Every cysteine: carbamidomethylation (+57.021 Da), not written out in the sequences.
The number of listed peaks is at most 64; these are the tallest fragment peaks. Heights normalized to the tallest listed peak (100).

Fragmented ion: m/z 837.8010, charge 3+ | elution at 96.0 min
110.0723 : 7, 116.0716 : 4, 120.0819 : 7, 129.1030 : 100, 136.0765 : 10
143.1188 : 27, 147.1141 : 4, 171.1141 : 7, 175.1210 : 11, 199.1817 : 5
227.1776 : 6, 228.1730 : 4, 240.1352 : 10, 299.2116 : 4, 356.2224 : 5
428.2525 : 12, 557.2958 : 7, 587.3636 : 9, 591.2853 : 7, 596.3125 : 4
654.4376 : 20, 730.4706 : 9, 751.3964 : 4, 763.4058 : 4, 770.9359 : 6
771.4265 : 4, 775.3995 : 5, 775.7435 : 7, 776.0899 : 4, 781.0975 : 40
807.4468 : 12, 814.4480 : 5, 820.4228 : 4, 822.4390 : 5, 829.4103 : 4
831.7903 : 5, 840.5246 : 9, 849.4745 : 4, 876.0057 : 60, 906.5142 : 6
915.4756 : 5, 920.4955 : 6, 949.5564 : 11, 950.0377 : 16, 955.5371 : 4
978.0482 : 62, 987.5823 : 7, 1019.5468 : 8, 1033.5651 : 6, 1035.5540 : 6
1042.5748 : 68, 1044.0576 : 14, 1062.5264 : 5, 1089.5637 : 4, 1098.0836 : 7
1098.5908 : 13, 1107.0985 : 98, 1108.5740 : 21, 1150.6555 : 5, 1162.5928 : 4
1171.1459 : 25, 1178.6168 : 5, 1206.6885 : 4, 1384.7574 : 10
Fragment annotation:
* 110.07 = imm. H
* 120.08 = imm. F
* 136.08 = imm. Y
* 143.12 = a2
* 171.11 = b2
* 175.12 = y1
* 199.18 = internal LL-CO
* 227.18 = internal LL
* 228.17 = internal VK
* 299.21 = b3
* 428.25 = b4
* 557.30 = b5
* 596.31 = b6-H2O
* 654.44 = y6
* 770.94 = y12²⁺
* 781.10 = y19³⁺
* 831.79 = precursor-H2O³⁺
* 840.52 = y7
* 876.01 = y14²⁺
* 920.50 = b15-H2O²⁺
* 949.56 = y15²⁺
* 978.05 = y16²⁺
* 987.58 = y8
* 1033.57 = y17-H2O²⁺
* 1042.57 = y17²⁺
* 1098.08 = y18-H2O²⁺
* 1098.59 = y18-NH3²⁺
* 1107.10 = y18²⁺
* 1150.66 = y9
* 1171.15 = y19²⁺
* 1206.69 = b11-H2O
* 1384.76 = y11
Putative peptide: AVKEEGFPIRPHYFWPLLVGR
Confidence: 0.99
PTMs: none | Elemental formula: C122H179N31O27 | Calculated mass: 2510.3587 Da | Precursor error: +9.0 ppm | Explained intensity: 65% | Bonds covered: 13 of 20 | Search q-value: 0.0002 | Species: Homo sapiens | Neutral mass: 2510.381 Da | Residues whose order the peaks leave open: A1-V2, P8-I9, P11-H12, P16-G20

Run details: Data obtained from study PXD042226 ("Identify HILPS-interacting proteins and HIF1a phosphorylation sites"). Organism: Homo sapiens. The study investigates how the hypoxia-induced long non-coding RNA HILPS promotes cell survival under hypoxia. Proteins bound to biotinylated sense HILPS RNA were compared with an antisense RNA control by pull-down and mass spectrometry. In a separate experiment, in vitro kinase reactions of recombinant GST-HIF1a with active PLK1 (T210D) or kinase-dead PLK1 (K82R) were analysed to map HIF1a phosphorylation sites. Sample details: material: RNA pull-down eluate; treatment: bait: biotinylated sense HILPS RNA. Digestion enzyme: trypsin. The instrument in this experiment was Q Exactive; ions were fragmented by HCD.